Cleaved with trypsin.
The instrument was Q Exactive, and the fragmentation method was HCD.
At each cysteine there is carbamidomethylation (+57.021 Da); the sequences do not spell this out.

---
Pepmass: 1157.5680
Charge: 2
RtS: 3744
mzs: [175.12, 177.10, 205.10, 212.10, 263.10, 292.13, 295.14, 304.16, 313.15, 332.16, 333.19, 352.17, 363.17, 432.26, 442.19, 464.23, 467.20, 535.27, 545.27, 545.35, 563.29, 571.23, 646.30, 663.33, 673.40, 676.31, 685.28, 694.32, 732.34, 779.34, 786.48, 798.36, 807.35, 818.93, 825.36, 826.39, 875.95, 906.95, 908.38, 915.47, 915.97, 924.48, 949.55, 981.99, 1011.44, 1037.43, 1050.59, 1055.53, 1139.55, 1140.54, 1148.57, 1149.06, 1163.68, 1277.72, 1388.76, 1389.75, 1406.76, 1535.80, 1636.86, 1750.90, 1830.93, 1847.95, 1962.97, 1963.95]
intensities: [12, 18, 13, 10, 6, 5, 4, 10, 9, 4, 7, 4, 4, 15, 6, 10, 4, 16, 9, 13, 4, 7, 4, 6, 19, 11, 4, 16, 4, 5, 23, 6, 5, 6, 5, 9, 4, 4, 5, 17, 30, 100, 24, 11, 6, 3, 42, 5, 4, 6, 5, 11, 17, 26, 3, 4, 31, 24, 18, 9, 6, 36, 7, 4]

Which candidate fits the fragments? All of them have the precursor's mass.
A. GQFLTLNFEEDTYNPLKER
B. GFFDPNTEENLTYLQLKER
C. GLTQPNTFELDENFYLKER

B.

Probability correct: 99%
Matched peaks:
y1	175.12
y2	304.16
y3	432.26
y4	545.35
y5	673.40
y6	786.48
y7	949.55
y8	1050.59
y9	1163.68
y10	1277.72
y11	1406.76
y12	1535.80
y13	1636.86
y13^2	818.93
y14	1750.90
y14^2	875.95
y15	1847.95
y15^2	924.48
y16	1962.97
y16^2	981.99
y17^2	1055.53
b2	205.10
b3	352.17
b4	467.20
b7	779.34
b8	908.38
b9	1037.43
y11-H2O	1388.76
y11-NH3	1389.75
y15-NH3	1830.93
y15-H2O^2	915.47
y15-NH3^2	915.97
a2	177.10
prec-H2O^2	1148.57
prec-NH3^2	1149.06
int. PN	212.10
int. FD	263.10
int. PNT-H2O	295.14
int. PNT	313.15
int. PNTE	442.19
int. PNTEE	571.23
int. PNTEEN	685.28